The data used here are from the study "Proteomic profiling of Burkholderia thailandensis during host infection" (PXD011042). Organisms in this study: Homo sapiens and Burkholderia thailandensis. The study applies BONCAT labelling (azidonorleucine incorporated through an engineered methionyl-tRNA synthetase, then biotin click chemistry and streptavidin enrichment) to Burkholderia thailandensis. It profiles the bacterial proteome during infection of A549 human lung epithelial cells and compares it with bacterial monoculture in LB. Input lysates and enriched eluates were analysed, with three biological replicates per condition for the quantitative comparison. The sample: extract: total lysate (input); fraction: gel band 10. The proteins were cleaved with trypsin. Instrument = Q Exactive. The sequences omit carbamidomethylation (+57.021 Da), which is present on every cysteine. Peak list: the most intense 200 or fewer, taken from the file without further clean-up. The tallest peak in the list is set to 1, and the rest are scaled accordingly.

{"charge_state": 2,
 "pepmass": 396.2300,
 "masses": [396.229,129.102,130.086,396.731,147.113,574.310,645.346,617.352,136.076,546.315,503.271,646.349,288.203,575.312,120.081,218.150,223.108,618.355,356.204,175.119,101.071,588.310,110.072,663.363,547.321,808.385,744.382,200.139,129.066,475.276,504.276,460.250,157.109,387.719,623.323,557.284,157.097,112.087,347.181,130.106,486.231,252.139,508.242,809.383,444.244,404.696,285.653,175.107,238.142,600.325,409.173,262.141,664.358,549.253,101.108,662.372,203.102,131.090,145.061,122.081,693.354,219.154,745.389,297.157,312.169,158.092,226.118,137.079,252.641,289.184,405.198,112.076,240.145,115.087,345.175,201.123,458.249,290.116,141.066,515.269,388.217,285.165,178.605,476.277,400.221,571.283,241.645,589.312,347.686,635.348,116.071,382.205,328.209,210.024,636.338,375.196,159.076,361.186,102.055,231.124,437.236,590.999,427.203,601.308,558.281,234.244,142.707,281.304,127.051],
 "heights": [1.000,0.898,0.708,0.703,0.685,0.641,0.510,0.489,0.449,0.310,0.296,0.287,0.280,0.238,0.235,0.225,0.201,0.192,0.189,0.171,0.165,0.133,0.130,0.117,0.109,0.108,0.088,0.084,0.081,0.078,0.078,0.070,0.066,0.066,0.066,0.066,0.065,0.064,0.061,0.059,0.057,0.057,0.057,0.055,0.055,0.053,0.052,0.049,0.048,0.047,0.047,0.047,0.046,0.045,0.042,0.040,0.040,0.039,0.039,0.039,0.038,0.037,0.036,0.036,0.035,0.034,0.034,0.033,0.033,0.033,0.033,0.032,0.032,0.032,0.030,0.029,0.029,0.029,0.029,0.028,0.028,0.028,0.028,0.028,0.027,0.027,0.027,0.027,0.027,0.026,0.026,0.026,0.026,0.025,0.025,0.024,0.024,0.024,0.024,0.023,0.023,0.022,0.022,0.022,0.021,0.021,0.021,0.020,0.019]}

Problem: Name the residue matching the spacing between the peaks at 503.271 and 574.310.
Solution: The observed gap, 71.039, agrees with the residue mass of alanine (A), 71.037.

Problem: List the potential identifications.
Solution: RQAFAAK - 0.99

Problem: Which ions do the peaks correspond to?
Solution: 147.11 y_1, 218.15 y_2, 289.18 y_3, 635.35 y_6, 285.17 b_2, 356.20 b_3, 503.27 b_4, 252.14 b_4^2, 574.31 b_5, 645.35 b_6, 129.10 y_1-18, 130.09 y_1-17, 200.14 y_2-18, 201.12 y_2-17, 557.28 b_5-17, 328.21 a_3, 475.28 a_4, 546.32 a_5, 617.35 a_6, 387.72 precursor-17^2, 396.23 precursor^2, 361.19 internal AFAA, 101.07 Q immonium, 101.11 K immonium, 112.09 R-17 immonium, 120.08 F immonium, 130.11 y_1-18 M+1, 131.09 y_1-17 M+1, 219.15 y_2 M+1, 252.64 b_4^2 M+1, 388.22 precursor-17^2 M+1, 396.73 precursor^2 M+1, 476.28 a_4 M+1, 504.28 b_4 M+1, 547.32 a_5 M+1, 575.31 b_5 M+1, 618.36 a_6 M+1, 646.35 b_6 M+1

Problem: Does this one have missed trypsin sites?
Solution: 1, namely after R1.

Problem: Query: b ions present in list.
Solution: b2, b3, b4, b5 and b6.

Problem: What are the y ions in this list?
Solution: y1, y2, y3 and y6.

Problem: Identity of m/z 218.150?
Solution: m/z 218.150 is identified as y_2, representing the last 2 residues (AK), charge 1+.